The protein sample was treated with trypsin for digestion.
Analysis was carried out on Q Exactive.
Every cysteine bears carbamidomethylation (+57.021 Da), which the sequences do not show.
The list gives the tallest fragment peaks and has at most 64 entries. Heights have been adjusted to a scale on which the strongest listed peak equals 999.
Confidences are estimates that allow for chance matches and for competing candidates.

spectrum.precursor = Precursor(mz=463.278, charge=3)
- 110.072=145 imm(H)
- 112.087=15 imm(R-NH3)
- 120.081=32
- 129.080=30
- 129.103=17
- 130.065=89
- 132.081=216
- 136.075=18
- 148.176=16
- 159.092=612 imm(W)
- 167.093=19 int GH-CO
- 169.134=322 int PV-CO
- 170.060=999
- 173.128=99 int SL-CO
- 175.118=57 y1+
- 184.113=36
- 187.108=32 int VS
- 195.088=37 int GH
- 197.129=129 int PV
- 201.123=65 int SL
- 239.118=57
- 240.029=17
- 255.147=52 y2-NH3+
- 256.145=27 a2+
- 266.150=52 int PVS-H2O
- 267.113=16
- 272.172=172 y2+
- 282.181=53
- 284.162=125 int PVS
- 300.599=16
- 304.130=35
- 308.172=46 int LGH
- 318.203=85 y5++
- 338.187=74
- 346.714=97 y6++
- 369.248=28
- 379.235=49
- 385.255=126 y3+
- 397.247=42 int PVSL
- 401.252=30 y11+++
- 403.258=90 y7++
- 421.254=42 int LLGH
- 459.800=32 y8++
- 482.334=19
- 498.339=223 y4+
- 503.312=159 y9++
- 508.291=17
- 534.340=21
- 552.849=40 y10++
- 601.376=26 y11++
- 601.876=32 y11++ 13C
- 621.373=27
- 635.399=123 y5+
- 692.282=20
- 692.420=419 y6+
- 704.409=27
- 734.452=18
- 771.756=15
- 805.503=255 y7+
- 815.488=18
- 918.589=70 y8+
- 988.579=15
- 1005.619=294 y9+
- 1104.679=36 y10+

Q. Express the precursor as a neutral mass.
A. Computed: 1386.812 Da. Method: (m/z − 1.00728) × 3.

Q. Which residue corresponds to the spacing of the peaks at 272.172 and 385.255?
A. Gap: 113.083 | Match: leucine or isoleucine (L/I) | Residue mass: 113.084

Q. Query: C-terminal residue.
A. Arginine, R.

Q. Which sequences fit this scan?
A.
1. WPVSLLGHLLPR: secure, 99%